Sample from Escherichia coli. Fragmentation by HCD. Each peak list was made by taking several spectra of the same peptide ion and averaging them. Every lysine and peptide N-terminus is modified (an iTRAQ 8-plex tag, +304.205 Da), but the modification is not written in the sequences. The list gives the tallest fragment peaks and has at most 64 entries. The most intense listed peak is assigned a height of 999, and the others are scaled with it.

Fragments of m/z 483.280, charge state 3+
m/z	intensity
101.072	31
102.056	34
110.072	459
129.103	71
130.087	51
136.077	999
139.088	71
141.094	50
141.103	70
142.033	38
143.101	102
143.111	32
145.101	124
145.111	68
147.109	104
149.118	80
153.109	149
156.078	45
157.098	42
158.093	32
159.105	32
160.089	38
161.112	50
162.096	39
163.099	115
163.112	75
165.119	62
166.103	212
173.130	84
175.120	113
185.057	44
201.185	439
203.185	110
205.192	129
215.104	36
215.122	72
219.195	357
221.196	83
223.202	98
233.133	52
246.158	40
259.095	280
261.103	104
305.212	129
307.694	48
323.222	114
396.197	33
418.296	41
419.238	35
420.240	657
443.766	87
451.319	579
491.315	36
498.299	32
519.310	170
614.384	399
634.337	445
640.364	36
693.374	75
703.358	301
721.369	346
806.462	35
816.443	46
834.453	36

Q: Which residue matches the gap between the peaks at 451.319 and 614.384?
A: The peaks are 163.065 apart, matching tyrosine (Y) with residue mass 163.063.

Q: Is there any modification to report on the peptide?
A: Negative.

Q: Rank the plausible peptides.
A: DVDSIYK (confident, 99%)

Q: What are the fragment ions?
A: imm(Y) at 136.077; internal VD at 215.104; whole tag at 305.212; y2^2 at 307.694; b1 at 420.240; y1 at 451.319; a2 at 491.315; b2 at 519.310; y2 at 614.384; b3 at 634.337; a4 at 693.374; b4-H2O at 703.358; b4 at 721.369; a5 at 806.462; b5-H2O at 816.443; b5 at 834.453

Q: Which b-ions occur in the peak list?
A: b1, b2, b3, b4 and b5.

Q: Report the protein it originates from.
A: CTP synthase (pyrG, P0A7E5), residues 240 to 246.